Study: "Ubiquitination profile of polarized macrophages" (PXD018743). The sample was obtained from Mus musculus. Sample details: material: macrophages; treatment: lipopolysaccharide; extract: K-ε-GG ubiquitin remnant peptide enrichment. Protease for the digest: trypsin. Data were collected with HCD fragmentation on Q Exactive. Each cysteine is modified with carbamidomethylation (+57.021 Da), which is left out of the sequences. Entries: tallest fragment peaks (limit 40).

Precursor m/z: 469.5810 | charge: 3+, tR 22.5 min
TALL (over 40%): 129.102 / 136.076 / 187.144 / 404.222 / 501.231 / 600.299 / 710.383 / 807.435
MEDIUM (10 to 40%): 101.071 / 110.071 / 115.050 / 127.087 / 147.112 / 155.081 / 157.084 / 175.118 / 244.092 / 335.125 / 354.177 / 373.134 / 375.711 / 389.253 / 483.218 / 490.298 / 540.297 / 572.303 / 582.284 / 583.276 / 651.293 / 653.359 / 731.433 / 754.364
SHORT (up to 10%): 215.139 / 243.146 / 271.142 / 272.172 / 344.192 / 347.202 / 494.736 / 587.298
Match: KNEEVPGYTK[GG]K
Chance of being right: 0.98
Elemental formula: C61H99N17O21
Precursor mass error: +0.7 ppm
Bonds covered: 8 of 10
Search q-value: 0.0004
Protein: 5'-3' exoribonuclease 1 (Xrn1, P97789)
Residues: 962-972
Protein's organism: Mus musculus
Order not fixed by the main ion series: K1-N2
Fragment assignments:
147.112  y1
389.253  y2
490.298  y3
653.359  y4
710.383  y5
807.435  y6
404.222  y6++
243.146  b2
501.231  b4
600.299  b5
129.102  y1-H2O
354.177  b3-H2O
483.218  b4-H2O
582.284  b5-H2O
583.276  b5-NH3
344.192  a3
572.303  a5
127.087  internal PG-CO
155.081  internal PG
244.092  internal NE
373.134  internal NEE
136.076  imm. Y